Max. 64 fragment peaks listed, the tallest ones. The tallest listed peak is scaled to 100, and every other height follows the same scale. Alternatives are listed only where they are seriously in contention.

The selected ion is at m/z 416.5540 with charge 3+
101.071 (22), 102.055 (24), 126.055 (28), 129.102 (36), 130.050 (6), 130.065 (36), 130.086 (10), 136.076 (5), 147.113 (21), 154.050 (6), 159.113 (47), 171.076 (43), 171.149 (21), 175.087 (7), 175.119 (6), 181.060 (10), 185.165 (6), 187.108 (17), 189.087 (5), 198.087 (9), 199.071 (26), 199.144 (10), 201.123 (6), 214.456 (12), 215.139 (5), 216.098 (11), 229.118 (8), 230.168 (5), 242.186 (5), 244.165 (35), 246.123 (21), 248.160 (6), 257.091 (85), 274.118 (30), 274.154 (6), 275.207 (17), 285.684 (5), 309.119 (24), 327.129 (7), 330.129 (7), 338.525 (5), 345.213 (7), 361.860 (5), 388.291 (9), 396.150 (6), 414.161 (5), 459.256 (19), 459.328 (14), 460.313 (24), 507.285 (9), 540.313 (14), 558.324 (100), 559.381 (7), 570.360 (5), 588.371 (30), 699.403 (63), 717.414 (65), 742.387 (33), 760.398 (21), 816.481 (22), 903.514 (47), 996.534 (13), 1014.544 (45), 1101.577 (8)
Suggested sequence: ESQSVEEALKK (confidence 99%)
Modified residues: none | Theoretical neutral mass: 1246.6405 Da | Error: -0.3 ppm | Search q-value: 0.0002 | Protein match: GMP synthase [glutamine-hydrolyzing] (GMPS, P49915) | Position in protein: 279-289 | Species: Homo sapiens
Fragment ions: 147.113 y1, 275.207 y2, 388.291 y3, 459.328 y4, 230.168 y4²⁺, 588.371 y5, 717.414 y6, 816.481 y7, 903.514 y8, 129.102 y1-H2O, 130.086 y1-NH3, 570.360 y5-H2O, 285.684 y5-H2O²⁺, 699.403 y6-H2O, 1014.544 y9-NH3, 507.285 y9-H2O²⁺, 1101.577 y10-NH3, 199.071 b2-H2O, 327.129 b3-H2O, 414.161 b4-H2O, 102.055 a1, 189.087 a2, 330.129 internal EEA, 101.071 Q immonium

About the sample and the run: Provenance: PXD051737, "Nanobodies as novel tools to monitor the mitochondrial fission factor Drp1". Sample source (organism): Homo sapiens. Experimental condition: strain: U2OS; material: cell lysate pull-down (bound fraction); extract: nanotrap immunoprecipitation. Enzymatic digestion was performed using trypsin. The mass spectrometer was Q Exactive HF. Multiply charged fragments may be listed at their singly charged m/z, since the data were charge-deconvoluted.